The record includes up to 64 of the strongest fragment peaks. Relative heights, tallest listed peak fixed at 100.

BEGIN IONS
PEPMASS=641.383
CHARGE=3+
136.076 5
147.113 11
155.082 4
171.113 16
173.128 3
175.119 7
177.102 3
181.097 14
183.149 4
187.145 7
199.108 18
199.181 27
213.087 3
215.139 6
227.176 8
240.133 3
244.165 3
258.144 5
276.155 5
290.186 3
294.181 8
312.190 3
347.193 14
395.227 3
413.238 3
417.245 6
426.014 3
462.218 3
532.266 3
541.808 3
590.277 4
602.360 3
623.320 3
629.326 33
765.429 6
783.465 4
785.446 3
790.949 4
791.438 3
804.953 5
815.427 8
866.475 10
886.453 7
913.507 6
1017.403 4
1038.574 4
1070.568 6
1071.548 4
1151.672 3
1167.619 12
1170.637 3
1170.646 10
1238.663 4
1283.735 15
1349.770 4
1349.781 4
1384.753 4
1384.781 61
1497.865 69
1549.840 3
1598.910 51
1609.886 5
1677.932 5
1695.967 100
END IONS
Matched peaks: y(1) +K at 147.113; y(2) +E at 276.155; y(3) +A at 347.193; y(4) +D at 462.218; y(6) +GA at 590.277; y(9) +PIL at 913.507; y(11) +TR at 1170.646; y(12) +I at 1283.735; y(13) +T at 1384.781; y(14) +I at 1497.865; y(15) +T at 1598.910; y(16) +P at 1695.967; b(2) +LL at 227.176; y(2)-H2O at 258.144; y(15)-H2O 2+ at 790.949; y(15)-NH3 2+ at 791.438; a(2) at 199.181; internal LG at 171.113; internal PT-H2O at 181.097; internal TI-CO at 187.145; internal PT at 199.108; internal TI at 215.139; internal LPT-H2O at 294.181; internal LPT at 312.190; internal PTIT at 413.238
Best hit: LLPTITITRPILGADAEK 99%
Calculated monoisotopic mass: 1921.1248 Da
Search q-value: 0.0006
Neutral mass: 1921.127 Da
Order not shown by the fragments: T8-R9, P10-L12, G13-A14

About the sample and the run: Species of origin: Verticillium dahliae JR2. The sample: strain: JR2; material: mycelium; medium: simulated xylem medium; time: 2 days; extract: GFP pull-down eluate. Protease for the digest: trypsin. For these measurements the instrument was Q Exactive HF. The peak lists were processed by MaxQuant, which moves fragments of known charge to their 1+ m/z.